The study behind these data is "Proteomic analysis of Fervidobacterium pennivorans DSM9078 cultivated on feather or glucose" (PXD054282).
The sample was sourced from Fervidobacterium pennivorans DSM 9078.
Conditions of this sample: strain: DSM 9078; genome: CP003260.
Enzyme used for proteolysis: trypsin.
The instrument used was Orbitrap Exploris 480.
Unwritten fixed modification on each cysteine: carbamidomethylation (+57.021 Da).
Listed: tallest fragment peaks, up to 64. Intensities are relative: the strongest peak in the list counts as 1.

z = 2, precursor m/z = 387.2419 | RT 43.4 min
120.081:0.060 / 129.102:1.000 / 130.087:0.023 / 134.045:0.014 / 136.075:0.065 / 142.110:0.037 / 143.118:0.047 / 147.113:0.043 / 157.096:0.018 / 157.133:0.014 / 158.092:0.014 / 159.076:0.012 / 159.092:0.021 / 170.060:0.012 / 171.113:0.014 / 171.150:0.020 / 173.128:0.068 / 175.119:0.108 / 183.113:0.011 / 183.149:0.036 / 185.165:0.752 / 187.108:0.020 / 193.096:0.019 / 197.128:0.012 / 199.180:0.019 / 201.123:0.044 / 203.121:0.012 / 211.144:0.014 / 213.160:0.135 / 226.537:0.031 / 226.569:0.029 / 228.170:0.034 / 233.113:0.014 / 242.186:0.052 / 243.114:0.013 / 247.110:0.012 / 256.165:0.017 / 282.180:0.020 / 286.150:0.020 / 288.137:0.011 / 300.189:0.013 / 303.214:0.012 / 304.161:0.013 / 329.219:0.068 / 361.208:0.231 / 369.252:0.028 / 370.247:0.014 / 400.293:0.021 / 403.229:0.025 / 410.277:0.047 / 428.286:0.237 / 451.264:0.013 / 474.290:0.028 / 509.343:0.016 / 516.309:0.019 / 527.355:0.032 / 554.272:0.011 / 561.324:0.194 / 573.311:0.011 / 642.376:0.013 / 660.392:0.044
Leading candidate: LVSIKVD
Reliability: 99%
Calculated mass: 772.4695 Da | Precursor error: -0.3 ppm | Cleavages seen: 6 of 6 | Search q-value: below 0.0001 | Source protein: Mg/Co/Ni transporter MgtE with CBS domain (Ferpe_1501, H9UDH7) | Observed mass: 772.469 Da | Specificity: one end was not made by the enzyme | Order not shown by the fragments: none
Identified fragments: 134.05 [y1], 185.17 [a2], 213.16 [b2], 233.11 [y2], 282.18 [b3-H2O], 300.19 [b3], 329.22 [internal SIK], 361.21 [y3], 428.29 [internal VSIK], 474.29 [y4], 561.32 [y5], 642.38 [y6-H2O], 660.39 [y6]